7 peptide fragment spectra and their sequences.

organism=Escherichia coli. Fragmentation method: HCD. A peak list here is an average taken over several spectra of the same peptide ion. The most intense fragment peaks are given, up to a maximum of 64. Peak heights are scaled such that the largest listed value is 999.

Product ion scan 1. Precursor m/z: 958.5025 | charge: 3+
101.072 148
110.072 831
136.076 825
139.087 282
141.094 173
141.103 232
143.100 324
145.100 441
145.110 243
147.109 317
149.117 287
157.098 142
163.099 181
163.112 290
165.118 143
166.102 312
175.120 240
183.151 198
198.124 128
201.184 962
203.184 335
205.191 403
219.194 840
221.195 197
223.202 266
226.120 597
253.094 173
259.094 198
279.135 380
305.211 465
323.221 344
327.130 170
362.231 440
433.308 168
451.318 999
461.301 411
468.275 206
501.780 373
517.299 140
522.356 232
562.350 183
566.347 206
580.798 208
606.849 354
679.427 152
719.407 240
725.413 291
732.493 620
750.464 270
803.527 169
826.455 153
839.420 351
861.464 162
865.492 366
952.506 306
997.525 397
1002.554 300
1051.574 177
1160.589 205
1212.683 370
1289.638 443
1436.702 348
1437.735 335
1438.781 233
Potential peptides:
- [+304.2054]-GVTYTGNYEFPQPLHDALDK[+304.2054]: 99%
Interpreted peaks:
101.072 148 immonium Q
110.072 831 immonium H
136.076 825 immonium Y
139.087 282 unknown
141.094 173 unknown
141.103 232 unknown
143.100 324 unknown
145.100 441 unknown
145.110 243 unknown
147.109 317 unknown
149.117 287 unknown
157.098 142 unknown
163.099 181 unknown
163.112 290 unknown
165.118 143 unknown
166.102 312 unknown
175.120 240 unknown
183.151 198 unknown
198.124 128 PQ-CO internal
201.184 962 unknown
203.184 335 unknown
205.191 403 unknown
219.194 840 unknown
221.195 197 unknown
223.202 266 unknown
226.120 597 PQ internal
253.094 173 HD internal
259.094 198 unknown
279.135 380 unknown
305.211 465 whole tag
323.221 344 unknown
327.130 170 unknown
362.231 440 b1
433.308 168 a2
451.318 999 y1
461.301 411 b2
468.275 206 unknown
501.780 373 y6++
517.299 140 unknown
522.356 232 unknown
562.350 183 b3
566.347 206 y2
580.798 208 unknown
606.849 354 y8++
679.427 152 y3
719.407 240 y10++
725.413 291 b4
732.493 620 unknown
750.464 270 y4
803.527 169 unknown
826.455 153 b5
839.420 351 unknown
861.464 162 unknown
865.492 366 y5
952.506 306 prec-H2O+++
997.525 397 b7
1002.554 300 y6
1051.574 177 unknown
1160.589 205 b8
1212.683 370 y8
1289.638 443 b9
1436.702 348 b10
1437.735 335 unknown
1438.781 233 unknown

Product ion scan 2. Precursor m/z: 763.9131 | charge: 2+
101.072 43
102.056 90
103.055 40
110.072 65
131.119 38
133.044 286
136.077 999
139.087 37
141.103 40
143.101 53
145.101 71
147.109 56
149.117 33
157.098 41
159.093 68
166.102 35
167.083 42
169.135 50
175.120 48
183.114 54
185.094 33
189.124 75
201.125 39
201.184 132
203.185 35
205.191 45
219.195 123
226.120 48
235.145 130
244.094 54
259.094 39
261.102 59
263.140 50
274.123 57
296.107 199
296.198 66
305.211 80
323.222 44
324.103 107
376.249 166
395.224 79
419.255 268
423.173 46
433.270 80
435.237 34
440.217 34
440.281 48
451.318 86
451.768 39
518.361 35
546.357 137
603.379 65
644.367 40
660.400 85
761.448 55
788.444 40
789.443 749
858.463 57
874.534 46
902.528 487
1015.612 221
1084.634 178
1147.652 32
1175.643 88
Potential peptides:
- [+304.2054]-AGLGGEIIC[+57.0215]YVA: 99%
Interpreted peaks:
101.072 43 unknown
102.056 90 immonium E
103.055 40 unknown
110.072 65 unknown
131.119 38 unknown
133.044 286 immonium C(cam)
136.077 999 immonium Y
139.087 37 unknown
141.103 40 unknown
143.101 53 unknown
145.101 71 unknown
147.109 56 unknown
149.117 33 unknown
157.098 41 unknown
159.093 68 unknown
166.102 35 unknown
167.083 42 unknown
169.135 50 unknown
175.120 48 unknown
183.114 54 unknown
185.094 33 unknown
189.124 75 y2
201.125 39 unknown
201.184 132 unknown
203.185 35 unknown
205.191 45 unknown
219.195 123 unknown
226.120 48 unknown
235.145 130 YV-CO internal
244.094 54 GGE internal
259.094 39 unknown
261.102 59 unknown
263.140 50 YV internal
274.123 57 IC[+57.0215] internal
296.107 199 C[+57.0215]Y-CO internal
296.198 66 unknown
305.211 80 whole tag
323.222 44 unknown
324.103 107 C[+57.0215]Y internal
376.249 166 b1
395.224 79 unknown
419.255 268 unknown
423.173 46 C[+57.0215]YV internal
433.270 80 b2
435.237 34 unknown
440.217 34 unknown
440.281 48 unknown
451.318 86 unknown
451.768 39 unknown
518.361 35 a3
546.357 137 b3
603.379 65 b4
644.367 40 unknown
660.400 85 b5
761.448 55 a6
788.444 40 unknown
789.443 749 b6
858.463 57 unknown
874.534 46 a7
902.528 487 b7
1015.612 221 b8
1084.634 178 unknown
1147.652 32 a9
1175.643 88 b9

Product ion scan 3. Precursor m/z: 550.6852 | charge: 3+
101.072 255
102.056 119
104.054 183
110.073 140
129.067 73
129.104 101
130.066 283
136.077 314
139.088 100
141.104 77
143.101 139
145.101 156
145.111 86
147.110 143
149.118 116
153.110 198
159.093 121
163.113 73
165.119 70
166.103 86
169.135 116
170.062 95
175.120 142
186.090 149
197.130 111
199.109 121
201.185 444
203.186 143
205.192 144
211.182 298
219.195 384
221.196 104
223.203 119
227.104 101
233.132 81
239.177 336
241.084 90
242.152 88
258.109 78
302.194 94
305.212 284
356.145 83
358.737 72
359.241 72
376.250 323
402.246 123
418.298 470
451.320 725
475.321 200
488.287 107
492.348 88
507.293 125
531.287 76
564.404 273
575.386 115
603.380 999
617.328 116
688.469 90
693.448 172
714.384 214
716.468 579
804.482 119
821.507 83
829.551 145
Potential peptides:
- [+304.2054]-IGQLLQELK[+304.2054]: 99%
Interpreted peaks:
101.072 255 immonium Q
102.056 119 immonium E
104.054 183 unknown
110.073 140 unknown
129.067 73 unknown
129.104 101 unknown
130.066 283 unknown
136.077 314 unknown
139.088 100 unknown
141.104 77 unknown
143.101 139 unknown
145.101 156 unknown
145.111 86 unknown
147.110 143 unknown
149.118 116 unknown
153.110 198 unknown
159.093 121 unknown
163.113 73 unknown
165.119 70 unknown
166.103 86 unknown
169.135 116 unknown
170.062 95 unknown
175.120 142 unknown
186.090 149 unknown
197.130 111 unknown
199.109 121 unknown
201.185 444 unknown
203.186 143 unknown
205.192 144 unknown
211.182 298 unknown
219.195 384 unknown
221.196 104 unknown
223.203 119 unknown
227.104 101 unknown
233.132 81 unknown
239.177 336 unknown
241.084 90 unknown
242.152 88 unknown
258.109 78 unknown
302.194 94 unknown
305.212 284 whole tag
356.145 83 unknown
358.737 72 unknown
359.241 72 unknown
376.250 323 unknown
402.246 123 unknown
418.298 470 b1
451.320 725 y1
475.321 200 b2
488.287 107 unknown
492.348 88 unknown
507.293 125 unknown
531.287 76 unknown
564.404 273 y2
575.386 115 a3
603.380 999 b3
617.328 116 unknown
688.469 90 a4
693.448 172 y3
714.384 214 unknown
716.468 579 b4
804.482 119 y4-NH3
821.507 83 y4
829.551 145 b5

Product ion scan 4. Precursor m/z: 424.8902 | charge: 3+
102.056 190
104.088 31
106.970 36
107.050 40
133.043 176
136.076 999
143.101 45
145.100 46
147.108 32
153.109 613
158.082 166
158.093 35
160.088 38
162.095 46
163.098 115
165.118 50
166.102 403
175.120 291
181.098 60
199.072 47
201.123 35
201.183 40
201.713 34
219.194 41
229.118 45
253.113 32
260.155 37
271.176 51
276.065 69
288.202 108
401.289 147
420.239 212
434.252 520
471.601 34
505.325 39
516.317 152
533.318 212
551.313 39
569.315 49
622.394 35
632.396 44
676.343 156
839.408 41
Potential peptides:
- [+304.2054]-EYC[+57.0215]DLLR: 99%
Interpreted peaks:
102.056 190 immonium E
104.088 31 unknown
106.970 36 unknown
107.050 40 unknown
133.043 176 immonium C(cam)
136.076 999 immonium Y
143.101 45 unknown
145.100 46 unknown
147.108 32 unknown
153.109 613 unknown
158.082 166 unknown
158.093 35 y1-NH3
160.088 38 unknown
162.095 46 unknown
163.098 115 unknown
165.118 50 unknown
166.102 403 unknown
175.120 291 y1
181.098 60 unknown
199.072 47 unknown
201.123 35 DL-CO internal
201.183 40 unknown
201.713 34 unknown
219.194 41 unknown
229.118 45 DL internal
253.113 32 unknown
260.155 37 unknown
271.176 51 y2-NH3
276.065 69 C[+57.0215]D internal
288.202 108 y2
401.289 147 y3
420.239 212 unknown
434.252 520 b1
471.601 34 unknown
505.325 39 unknown
516.317 152 y4
533.318 212 unknown
551.313 39 unknown
569.315 49 a2
622.394 35 unknown
632.396 44 unknown
676.343 156 y5
839.408 41 y6

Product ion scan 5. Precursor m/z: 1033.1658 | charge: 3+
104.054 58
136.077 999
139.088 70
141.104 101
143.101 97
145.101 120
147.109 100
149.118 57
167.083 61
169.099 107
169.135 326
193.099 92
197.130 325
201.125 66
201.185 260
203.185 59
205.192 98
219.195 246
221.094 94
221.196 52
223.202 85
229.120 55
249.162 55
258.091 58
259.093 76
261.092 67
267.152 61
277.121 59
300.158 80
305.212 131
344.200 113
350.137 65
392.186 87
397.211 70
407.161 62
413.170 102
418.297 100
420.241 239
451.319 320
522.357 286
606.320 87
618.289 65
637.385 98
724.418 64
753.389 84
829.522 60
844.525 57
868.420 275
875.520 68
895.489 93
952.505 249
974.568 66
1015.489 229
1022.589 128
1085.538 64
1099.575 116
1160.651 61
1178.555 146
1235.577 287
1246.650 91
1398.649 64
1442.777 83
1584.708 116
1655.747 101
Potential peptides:
- [+304.2054]-DWFDFYGYADAPVFFGGNSDAK[+304.2054]: 99%
Interpreted peaks:
104.054 58 unknown
136.077 999 immonium Y
139.088 70 unknown
141.104 101 AP-CO internal
143.101 97 unknown
145.101 120 unknown
147.109 100 unknown
149.118 57 unknown
167.083 61 unknown
169.099 107 AP internal
169.135 326 PV-CO internal
193.099 92 YG-CO internal
197.130 325 PV internal
201.125 66 unknown
201.185 260 unknown
203.185 59 unknown
205.192 98 unknown
219.195 246 unknown
221.094 94 YG internal
221.196 52 unknown
223.202 85 unknown
229.120 55 unknown
249.162 55 unknown
258.091 58 unknown
259.093 76 unknown
261.092 67 unknown
267.152 61 unknown
277.121 59 unknown
300.158 80 unknown
305.212 131 whole tag
344.200 113 PVF internal
350.137 65 YAD internal
392.186 87 unknown
397.211 70 unknown
407.161 62 GYAD internal
413.170 102 unknown
418.297 100 unknown
420.241 239 b1
451.319 320 y1
522.357 286 y2
606.320 87 b2
618.289 65 unknown
637.385 98 y3
724.418 64 y4
753.389 84 b3
829.522 60 unknown
844.525 57 unknown
868.420 275 b4
875.520 68 unknown
895.489 93 y6
952.505 249 y7
974.568 66 unknown
1015.489 229 b5
1022.589 128 unknown
1085.538 64 unknown
1099.575 116 y8
1160.651 61 unknown
1178.555 146 b6
1235.577 287 b7
1246.650 91 y9
1398.649 64 b8
1442.777 83 y11
1584.708 116 b10
1655.747 101 b11

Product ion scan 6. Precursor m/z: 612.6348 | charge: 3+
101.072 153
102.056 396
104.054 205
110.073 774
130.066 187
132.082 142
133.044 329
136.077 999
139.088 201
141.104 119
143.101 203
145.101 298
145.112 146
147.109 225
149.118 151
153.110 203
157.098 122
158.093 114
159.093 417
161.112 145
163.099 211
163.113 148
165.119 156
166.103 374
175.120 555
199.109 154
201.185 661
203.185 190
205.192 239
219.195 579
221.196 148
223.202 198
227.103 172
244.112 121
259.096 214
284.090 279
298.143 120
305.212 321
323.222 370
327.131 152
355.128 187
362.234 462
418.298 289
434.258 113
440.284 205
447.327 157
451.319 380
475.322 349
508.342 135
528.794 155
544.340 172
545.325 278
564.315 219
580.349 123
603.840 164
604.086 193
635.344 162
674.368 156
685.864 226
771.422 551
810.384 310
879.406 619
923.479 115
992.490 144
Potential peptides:
- [+304.2054]-GLC[+57.0215]ADDEPEAWLR: 99%
Interpreted peaks:
101.072 153 unknown
102.056 396 immonium E
104.054 205 unknown
110.073 774 unknown
130.066 187 unknown
132.082 142 unknown
133.044 329 immonium C(cam)
136.077 999 unknown
139.088 201 unknown
141.104 119 unknown
143.101 203 unknown
145.101 298 unknown
145.112 146 unknown
147.109 225 unknown
149.118 151 unknown
153.110 203 unknown
157.098 122 unknown
158.093 114 y1-NH3
159.093 417 immonium W
161.112 145 unknown
163.099 211 unknown
163.113 148 unknown
165.119 156 unknown
166.103 374 unknown
175.120 555 y1
199.109 154 unknown
201.185 661 unknown
203.185 190 unknown
205.192 239 unknown
219.195 579 unknown
221.196 148 unknown
223.202 198 unknown
227.103 172 unknown
244.112 121 unknown
259.096 214 unknown
284.090 279 unknown
298.143 120 unknown
305.212 321 whole tag
323.222 370 unknown
327.131 152 unknown
355.128 187 unknown
362.234 462 b1
418.298 289 unknown
434.258 113 unknown
440.284 205 unknown
447.327 157 a2
451.319 380 unknown
475.322 349 b2
508.342 135 unknown
528.794 155 unknown
544.340 172 unknown
545.325 278 y4
564.315 219 unknown
580.349 123 unknown
603.840 164 unknown
604.086 193 unknown
635.344 162 unknown
674.368 156 y5
685.864 226 unknown
771.422 551 y6
810.384 310 unknown
879.406 619 unknown
923.479 115 unknown
992.490 144 unknown

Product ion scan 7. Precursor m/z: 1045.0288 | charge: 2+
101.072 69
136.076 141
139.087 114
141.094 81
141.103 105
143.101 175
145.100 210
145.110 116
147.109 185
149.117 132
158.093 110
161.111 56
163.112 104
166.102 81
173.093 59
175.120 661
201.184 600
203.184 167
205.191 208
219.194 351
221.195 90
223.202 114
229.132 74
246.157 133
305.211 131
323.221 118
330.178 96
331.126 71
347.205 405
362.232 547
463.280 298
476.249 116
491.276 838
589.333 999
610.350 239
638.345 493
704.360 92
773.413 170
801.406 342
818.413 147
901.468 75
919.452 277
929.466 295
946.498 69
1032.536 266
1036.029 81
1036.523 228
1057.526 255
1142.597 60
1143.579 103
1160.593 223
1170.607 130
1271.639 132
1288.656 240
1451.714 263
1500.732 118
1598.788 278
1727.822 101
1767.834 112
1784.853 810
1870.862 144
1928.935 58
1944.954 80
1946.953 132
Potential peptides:
- [+304.2054]-GEFYQQLTNDLETAR: 99%
Interpreted peaks:
101.072 69 immonium Q
136.076 141 immonium Y
139.087 114 unknown
141.094 81 unknown
141.103 105 unknown
143.101 175 unknown
145.100 210 TA-CO internal
145.110 116 unknown
147.109 185 unknown
149.117 132 unknown
158.093 110 y1-NH3
161.111 56 unknown
163.112 104 unknown
166.102 81 unknown
173.093 59 TA internal
175.120 661 y1
201.184 600 unknown
203.184 167 unknown
205.191 208 unknown
219.194 351 unknown
221.195 90 unknown
223.202 114 unknown
229.132 74 y2-NH3
246.157 133 y2
305.211 131 whole tag
323.221 118 unknown
330.178 96 y3-NH3
331.126 71 TND internal
347.205 405 y3
362.232 547 b1
463.280 298 a2
476.249 116 y4
491.276 838 b2
589.333 999 y5
610.350 239 a3
638.345 493 b3
704.360 92 y6
773.413 170 a4
801.406 342 b4
818.413 147 y7
901.468 75 a5
919.452 277 y8
929.466 295 b5
946.498 69 unknown
1032.536 266 y9
1036.029 81 prec-H2O++
1036.523 228 prec-NH3++
1057.526 255 b6
1142.597 60 y10-H2O
1143.579 103 y10-NH3
1160.593 223 y10
1170.607 130 b7
1271.639 132 unknown
1288.656 240 y11
1451.714 263 y12
1500.732 118 b10
1598.788 278 y13
1727.822 101 y14
1767.834 112 unknown
1784.853 810 unknown
1870.862 144 unknown
1928.935 58 unknown
1944.954 80 unknown
1946.953 132 unknown